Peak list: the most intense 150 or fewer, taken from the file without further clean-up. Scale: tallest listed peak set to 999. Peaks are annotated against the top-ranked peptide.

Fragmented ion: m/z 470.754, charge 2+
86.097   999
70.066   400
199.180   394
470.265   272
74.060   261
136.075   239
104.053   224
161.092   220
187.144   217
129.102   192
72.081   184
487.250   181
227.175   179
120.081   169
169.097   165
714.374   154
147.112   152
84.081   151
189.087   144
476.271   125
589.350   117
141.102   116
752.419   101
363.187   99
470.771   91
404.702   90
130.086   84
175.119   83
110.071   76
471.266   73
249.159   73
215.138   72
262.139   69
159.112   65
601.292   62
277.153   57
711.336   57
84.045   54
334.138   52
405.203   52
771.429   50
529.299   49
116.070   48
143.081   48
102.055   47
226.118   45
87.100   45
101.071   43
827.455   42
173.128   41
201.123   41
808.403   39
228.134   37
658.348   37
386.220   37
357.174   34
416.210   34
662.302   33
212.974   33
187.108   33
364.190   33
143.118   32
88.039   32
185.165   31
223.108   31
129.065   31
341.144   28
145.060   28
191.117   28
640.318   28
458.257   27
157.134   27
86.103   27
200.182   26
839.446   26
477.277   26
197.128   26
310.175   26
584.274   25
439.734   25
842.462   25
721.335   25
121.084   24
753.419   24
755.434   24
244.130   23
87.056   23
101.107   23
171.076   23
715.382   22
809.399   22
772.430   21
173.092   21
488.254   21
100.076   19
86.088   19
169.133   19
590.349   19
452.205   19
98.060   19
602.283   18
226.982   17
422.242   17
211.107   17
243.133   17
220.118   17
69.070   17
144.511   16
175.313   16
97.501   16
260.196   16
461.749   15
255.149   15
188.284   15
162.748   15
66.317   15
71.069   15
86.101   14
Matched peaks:
147.112,y1
262.139,y2
363.187,y3
476.271,y4
589.350,y5
752.419,y6
839.446,y7
189.087,b2
129.102,y1-18
130.086,y1-17
244.130,y2-18
458.257,y4-18
171.076,b2-18
334.138,b3-18
74.060,a1
161.092,a2
461.749,p-18(2+)
84.081,K-17 immonium
86.097,L/I immonium
88.039,D immonium
101.107,K immonium
136.075,Y immonium
364.190,y3 iso1
477.277,y4 iso1
590.349,y5 iso1
753.419,y6 iso1
Candidates:
- TSYILTDK, high
Elemental formula: C42H69N9O15
Cleavages seen: 7 of 7
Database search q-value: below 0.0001
From protein: alpha-mannosidase (MAN2C1, F1MWT0)
Position in protein: 126-133
Precursor neutral mass: 939.493 Da
Order taken from the database: none

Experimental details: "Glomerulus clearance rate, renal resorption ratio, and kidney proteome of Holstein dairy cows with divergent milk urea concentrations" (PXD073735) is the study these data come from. The sample was sourced from Bos taurus. Experimental condition: strain: German Holstein; material: kidney cortex and medulla; medium: total mixed ration, 15% crude protein. Digestion was done with trypsin. Spectra from Q Exactive HF.